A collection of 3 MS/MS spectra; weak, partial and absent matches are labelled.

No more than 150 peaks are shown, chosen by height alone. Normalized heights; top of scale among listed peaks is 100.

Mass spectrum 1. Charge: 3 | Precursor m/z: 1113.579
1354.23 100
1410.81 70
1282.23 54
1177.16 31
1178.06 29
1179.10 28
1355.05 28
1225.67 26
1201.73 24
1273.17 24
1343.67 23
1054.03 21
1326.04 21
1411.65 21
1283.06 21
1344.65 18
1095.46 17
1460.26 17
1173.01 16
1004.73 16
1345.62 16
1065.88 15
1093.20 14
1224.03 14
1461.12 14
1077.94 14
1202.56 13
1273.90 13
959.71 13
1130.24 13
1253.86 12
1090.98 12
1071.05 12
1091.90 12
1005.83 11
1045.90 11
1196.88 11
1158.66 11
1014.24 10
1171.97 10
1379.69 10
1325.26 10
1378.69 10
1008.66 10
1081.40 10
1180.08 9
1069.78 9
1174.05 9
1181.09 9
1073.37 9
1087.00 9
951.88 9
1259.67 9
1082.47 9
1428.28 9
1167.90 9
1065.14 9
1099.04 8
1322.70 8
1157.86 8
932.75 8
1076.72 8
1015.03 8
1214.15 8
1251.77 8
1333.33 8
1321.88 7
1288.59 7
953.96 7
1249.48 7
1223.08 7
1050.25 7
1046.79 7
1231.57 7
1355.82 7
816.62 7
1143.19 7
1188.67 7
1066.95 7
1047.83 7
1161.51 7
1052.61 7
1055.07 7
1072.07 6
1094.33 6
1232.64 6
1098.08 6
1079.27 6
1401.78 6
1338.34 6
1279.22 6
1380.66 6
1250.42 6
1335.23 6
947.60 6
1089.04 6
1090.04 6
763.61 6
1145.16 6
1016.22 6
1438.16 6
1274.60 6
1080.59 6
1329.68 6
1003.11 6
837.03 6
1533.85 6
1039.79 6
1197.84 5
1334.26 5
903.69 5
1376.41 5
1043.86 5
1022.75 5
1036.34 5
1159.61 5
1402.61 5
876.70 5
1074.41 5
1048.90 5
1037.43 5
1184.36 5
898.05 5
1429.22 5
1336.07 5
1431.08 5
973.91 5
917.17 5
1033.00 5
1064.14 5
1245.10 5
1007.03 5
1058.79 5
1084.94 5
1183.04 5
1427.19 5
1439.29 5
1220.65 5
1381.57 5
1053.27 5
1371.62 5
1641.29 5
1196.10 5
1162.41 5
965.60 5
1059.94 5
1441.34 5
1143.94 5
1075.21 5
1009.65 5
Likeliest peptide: SNAFVIGSPTLAGHM[Oxidation]PTPIQN[Deamidated]ALGAILSDTTAR (45%) or SNAFVIGSPTLAGHM[Oxidation]PTPIQ[Deamidated]NALGAILSDTTAR (25%)
These differ only in where the modification sits.
Fragment ions (best match):
947.60,y9
1004.73,y10
1188.67,y12
1090.98,y21(2+)
1282.23,y25(2+)
1326.04,y26(2+)
1354.23,y27(2+)
1410.81,y28(2+)
1460.26,y29(2+)
1158.66,b12
1196.88,b24(2+)
1005.83,y10 M+1
1159.61,b12 M+1

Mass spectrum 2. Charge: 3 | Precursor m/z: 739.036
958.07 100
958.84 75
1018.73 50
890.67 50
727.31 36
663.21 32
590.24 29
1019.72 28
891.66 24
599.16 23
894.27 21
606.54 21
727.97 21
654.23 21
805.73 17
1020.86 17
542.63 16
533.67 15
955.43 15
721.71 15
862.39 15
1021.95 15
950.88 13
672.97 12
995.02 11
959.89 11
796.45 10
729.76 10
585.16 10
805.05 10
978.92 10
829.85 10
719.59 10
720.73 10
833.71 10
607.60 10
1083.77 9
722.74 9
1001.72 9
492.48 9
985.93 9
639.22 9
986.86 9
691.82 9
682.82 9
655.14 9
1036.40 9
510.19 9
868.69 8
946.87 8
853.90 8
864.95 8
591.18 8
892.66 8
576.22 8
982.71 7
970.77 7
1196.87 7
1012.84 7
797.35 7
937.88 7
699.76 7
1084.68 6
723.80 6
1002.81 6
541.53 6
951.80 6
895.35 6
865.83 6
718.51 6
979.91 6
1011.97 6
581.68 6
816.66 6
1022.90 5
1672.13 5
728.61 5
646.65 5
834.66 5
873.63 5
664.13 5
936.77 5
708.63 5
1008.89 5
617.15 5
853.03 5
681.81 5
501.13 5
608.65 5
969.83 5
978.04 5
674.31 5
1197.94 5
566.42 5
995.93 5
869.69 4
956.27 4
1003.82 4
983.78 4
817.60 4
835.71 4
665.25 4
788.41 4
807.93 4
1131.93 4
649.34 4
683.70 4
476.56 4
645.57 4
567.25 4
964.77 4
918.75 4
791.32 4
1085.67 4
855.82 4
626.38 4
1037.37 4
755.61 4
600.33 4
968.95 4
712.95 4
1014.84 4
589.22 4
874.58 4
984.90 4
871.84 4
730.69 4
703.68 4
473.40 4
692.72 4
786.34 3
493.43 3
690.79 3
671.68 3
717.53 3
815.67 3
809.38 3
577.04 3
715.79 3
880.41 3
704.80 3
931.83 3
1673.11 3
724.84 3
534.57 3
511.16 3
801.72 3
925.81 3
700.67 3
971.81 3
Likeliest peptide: FLGHN[Deamidated]GEINTLQGNLNWMR (50%) or FLGHNGEIN[Deamidated]TLQGNLNWMR (30%)
Fragment ions (best match):
606.54,y4
719.59,y5
833.71,y6
890.67,y7
1018.73,y8
510.19,y8(2+)
663.21,b12(2+)
691.82,b13(2+)
805.73,b15(2+)
1001.72,y8-NH3
721.71,y12-H2O(2+)
946.87,b17-H2O(2+)
492.48,y3 or b9(2+)
607.60,y4 M+1
834.66,y6 M+1
891.66,y7 M+1
1002.81,y8-NH3 M+1
1019.72,y8 M+1

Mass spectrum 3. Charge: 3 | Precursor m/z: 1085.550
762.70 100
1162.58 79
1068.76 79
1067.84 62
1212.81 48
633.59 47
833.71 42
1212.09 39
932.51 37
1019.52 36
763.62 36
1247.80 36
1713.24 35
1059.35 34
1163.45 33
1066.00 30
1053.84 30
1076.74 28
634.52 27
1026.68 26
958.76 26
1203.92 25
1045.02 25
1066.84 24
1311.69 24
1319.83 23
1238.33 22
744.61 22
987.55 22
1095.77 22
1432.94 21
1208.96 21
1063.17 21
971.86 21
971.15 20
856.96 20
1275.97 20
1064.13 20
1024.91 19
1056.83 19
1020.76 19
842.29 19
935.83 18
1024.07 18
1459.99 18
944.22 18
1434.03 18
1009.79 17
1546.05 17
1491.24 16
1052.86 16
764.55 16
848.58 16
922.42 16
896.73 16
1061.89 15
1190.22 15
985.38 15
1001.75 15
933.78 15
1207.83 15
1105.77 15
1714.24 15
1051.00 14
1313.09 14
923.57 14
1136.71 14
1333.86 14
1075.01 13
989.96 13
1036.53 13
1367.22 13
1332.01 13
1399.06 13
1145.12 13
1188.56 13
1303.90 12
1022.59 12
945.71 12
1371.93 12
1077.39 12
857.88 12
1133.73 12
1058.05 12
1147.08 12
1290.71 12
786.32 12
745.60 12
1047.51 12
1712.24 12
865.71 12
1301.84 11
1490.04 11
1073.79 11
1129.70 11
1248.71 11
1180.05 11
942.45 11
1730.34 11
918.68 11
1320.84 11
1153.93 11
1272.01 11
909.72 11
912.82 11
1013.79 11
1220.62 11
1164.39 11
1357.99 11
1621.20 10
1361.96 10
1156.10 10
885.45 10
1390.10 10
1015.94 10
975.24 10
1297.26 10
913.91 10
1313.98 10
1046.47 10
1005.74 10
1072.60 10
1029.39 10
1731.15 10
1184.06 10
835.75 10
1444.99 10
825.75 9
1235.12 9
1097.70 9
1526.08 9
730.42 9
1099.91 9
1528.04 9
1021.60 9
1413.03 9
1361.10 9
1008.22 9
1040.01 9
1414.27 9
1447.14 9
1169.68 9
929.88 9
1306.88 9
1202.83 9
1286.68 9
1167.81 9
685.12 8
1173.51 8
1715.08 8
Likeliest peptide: TQDEEVGDGTTSVIILAGEMLYVAEPFLEK (90%)
Bonds covered: 12 of 29
Fragment ions:
633.59,y5
762.70,y6
833.71,y7
932.51,y8
1095.77,y9
1208.96,y10
1526.08,y13
1061.89,y19(2+)
1133.73,b11
1220.62,b12
1319.83,b13
1432.94,b14
865.71,b17(2+)
958.76,b19(2+)
1212.09,b23(2+)
1546.05,b15 or b29-H2O(2+)
763.62,y6 M+1
1320.84,b13 M+1

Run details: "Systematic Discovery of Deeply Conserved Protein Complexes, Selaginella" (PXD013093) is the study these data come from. Organism of origin: Selaginella moellendorffii. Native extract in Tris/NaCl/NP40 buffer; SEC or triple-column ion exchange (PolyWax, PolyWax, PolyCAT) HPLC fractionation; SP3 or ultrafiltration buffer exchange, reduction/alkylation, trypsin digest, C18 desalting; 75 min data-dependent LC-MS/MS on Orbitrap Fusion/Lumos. Recorded for this sample: run type: fraction series; material: green tissue; extract: native protein extract, size exclusion chromatography; fraction: SEC fraction 20. Protein digestion was performed with trypsin. Instrument | Orbitrap Fusion Lumos. The fragment scans are low resolution (about ±0.5 m/z).